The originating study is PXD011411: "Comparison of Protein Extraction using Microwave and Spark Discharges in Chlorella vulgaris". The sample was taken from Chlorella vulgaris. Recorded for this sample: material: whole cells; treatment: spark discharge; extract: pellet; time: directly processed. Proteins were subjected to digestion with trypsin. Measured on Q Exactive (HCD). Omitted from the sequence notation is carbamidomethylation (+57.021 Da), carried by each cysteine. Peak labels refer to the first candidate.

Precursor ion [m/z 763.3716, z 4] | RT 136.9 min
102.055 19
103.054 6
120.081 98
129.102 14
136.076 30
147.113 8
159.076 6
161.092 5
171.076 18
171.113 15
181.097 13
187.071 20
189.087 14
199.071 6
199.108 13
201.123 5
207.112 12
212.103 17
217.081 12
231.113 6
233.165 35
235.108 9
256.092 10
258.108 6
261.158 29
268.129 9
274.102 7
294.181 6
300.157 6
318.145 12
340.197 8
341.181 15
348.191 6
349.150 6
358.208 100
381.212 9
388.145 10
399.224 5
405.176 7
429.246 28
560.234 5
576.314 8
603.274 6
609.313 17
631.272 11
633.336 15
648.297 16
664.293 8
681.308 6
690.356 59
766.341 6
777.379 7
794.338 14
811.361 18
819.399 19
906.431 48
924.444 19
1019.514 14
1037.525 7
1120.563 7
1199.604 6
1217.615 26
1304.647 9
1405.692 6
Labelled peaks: y3+ 358.208 | immonium F 120.081 | y7+ 690.356 | y9+ 906.431 | a2+ 233.165 | immonium Y 136.076 | b2+ 261.158 | y4+ 429.246 | y12+ 1217.615 | internal GE 187.071 | immonium E 102.055 | y8+ 819.399 | b8+ 924.444 | b7+ 811.361 | internal ST-H2O 171.076 | y12++ 609.313 | internal PN 212.103 | b6+ 648.297 | y3-NH3+ 341.181 | y6+ 633.336 | internal LG 171.113 | b7-NH3+ 794.338 | y10+ 1019.514 | internal ST 189.087 | y1-H2O+ 129.102 | internal PT-H2O 181.097 | internal PT 199.108 | internal AY-CO 207.112 | internal ES 217.081 | b6-NH3+ 631.272 | internal SDNA 388.145 | internal GES-H2O 256.092 | y13+ 1304.647 | internal AY 235.108 | y5+ 576.314 | y3-H2O+ 340.197 | y1+ 147.113 | y11+ 1120.563 | b9+ 1037.525 | internal GES 274.102 | internal GE-CO 159.076 | internal ES-H2O 199.071 | internal LGE 300.157 | y14+ 1405.692 | internal NAY 349.150 | b3+ 348.191 | y12-H2O+ 1199.604 | internal ST-CO 161.092 | internal LS 201.123 | internal SPTL 399.224 | b5-NH3+ 560.234
Proposed peptide: FLSDNAYLLGESTSFTSPTLSEGGFAPNK [0.99]
Mods: none
Molecular formula: C137H204N32O47
Monoisotopic mass: 3049.4557 Da
Mass error: +0.5 ppm
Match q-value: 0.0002
From protein: PsbP C-terminal domain-containing protein (D9Q98_003781, A0A9D4YXG9)
Taxon: Chlorella vulgaris
Residues whose order the peaks leave open: F1-L2, D4-A6, G10-F15, P27-N28